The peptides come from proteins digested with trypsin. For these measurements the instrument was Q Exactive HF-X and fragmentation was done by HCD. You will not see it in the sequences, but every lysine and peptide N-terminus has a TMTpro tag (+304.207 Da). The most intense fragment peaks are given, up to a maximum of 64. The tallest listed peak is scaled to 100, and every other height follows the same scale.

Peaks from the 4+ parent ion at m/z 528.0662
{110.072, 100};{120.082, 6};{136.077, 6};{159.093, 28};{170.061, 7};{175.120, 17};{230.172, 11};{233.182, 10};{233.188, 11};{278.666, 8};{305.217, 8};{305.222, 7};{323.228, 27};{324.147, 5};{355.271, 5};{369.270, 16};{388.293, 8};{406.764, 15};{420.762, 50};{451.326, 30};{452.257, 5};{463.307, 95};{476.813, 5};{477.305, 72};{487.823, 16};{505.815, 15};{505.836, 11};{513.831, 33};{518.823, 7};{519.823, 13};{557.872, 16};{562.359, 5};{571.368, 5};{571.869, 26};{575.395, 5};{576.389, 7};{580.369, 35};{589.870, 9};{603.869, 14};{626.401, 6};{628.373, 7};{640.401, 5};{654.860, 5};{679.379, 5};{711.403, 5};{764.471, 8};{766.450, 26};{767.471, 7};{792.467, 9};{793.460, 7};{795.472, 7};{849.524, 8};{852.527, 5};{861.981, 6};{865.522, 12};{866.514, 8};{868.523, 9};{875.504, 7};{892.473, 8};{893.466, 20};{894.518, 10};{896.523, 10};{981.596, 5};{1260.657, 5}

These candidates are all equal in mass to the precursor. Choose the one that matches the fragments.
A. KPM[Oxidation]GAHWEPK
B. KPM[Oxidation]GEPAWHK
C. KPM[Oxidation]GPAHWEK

KPM[Oxidation]GPAHWEK, listed as C. Series b and y, matched ions: 3 for A, 3 for B and 6 for C.

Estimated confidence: 0.99
Assignments: 110.072 immonium H | 159.093 immonium W | 305.217 cleaved tag | 369.270 b1(2+) | 451.326 y1 | 452.257 y4(2+) | 519.823 b4(2+) | 562.359 y2-H2O | 580.369 y2 | 603.869 b6(2+) | 766.450 y3